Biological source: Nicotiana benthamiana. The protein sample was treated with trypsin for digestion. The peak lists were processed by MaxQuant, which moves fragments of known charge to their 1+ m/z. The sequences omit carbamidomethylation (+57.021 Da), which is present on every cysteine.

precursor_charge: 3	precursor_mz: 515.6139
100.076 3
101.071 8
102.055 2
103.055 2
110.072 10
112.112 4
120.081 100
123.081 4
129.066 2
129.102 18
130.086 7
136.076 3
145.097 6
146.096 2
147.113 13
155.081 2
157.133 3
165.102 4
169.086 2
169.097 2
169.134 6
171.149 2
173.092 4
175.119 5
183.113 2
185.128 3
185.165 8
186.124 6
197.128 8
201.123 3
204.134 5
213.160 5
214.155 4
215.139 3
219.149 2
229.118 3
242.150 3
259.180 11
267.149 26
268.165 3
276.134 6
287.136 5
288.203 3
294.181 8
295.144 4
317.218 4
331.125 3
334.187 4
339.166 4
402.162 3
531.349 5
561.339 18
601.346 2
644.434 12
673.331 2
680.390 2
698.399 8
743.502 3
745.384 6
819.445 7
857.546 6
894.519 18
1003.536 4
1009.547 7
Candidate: FFQLDPVHPAVFK (prob. 0.99)
Elemental formula: C77H109N17O17; Bonds covered: 8 of 12; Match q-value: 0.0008
What each peak is: y1 (147.11) | y2 (294.18) | y3^2 (197.13) | y5 (561.34) | y6 (698.40) | y8 (894.52) | y9 (1009.55) | b2 (295.14) | y1-H2O (129.10) | y1-NH3 (130.09) | a2 (267.15) | internal PA (169.10) | internal LD-CO (201.12) | internal QL-CO (214.16) | internal LD (229.12) | internal QL (242.15) | internal PAV (268.17) | internal FQ (276.13) | internal PVH (334.19) | internal PVHPAV (601.35) | imm Q (101.07) | imm H (110.07) | imm F (120.08)